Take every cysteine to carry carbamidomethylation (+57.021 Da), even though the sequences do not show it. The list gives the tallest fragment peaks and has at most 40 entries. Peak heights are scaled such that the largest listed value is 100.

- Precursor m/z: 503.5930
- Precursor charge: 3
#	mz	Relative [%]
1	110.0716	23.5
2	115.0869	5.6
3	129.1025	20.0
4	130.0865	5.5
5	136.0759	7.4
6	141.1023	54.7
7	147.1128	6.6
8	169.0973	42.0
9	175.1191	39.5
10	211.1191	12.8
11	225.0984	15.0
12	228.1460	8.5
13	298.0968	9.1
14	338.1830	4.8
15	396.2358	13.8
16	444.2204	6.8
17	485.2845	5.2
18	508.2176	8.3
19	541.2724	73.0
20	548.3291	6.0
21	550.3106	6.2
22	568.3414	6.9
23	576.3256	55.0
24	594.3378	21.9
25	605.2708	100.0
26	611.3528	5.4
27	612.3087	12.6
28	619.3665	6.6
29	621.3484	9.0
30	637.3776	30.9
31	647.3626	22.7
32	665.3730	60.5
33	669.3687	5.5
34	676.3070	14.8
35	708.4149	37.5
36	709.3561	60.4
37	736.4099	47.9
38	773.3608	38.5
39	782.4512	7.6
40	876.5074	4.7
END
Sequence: ARPAPTAAPAPAM(+15.99)DR
Match probability: 0.99
Lower-ranked matches: -
Mods: oxidation on M13
Formula: C63H105N21O20S
Calculated monoisotopic mass: 1507.7565 Da
Mass error: +0.4 ppm
Matched intensity: 76%
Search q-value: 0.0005
Order not shown by the fragments: A1-R2, P3-A4, P5-T6, A12-D14
Fragment ions: PA-CO internal = 141.1023, PA internal = 169.0973, y1 = 175.1191, b2-NH3 = 211.1191, b2 = 228.1460, b4 = 396.2358, y4-CH4SO = 444.2204, y4 = 508.2176, y5-CH4SO = 541.2724, b6-H2O = 576.3256, b6 = 594.3378, y5 = 605.2708, y6-CH4SO = 612.3087, a7 = 637.3776, b7-H2O = 647.3626, b7 = 665.3730, y6 = 676.3070, a8 = 708.4149, b8 = 736.4099, y7 = 773.3608

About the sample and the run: Species listed for the study: Spodoptera frugiperda and Trichoplusia ni. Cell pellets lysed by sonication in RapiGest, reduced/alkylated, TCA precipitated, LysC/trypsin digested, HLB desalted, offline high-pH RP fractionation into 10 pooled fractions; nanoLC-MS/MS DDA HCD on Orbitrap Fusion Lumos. Conditions of this sample: strain: Sf21; material: cells; extract: tryptic peptides, high pH reversed-phase prefractionated; method: MaxQuant Andromeda peak list, HCD FTMS. Proteins were proteolysed with trypsin. Fragment m/z values are singly charged equivalents where a charge could be assigned, and as recorded otherwise.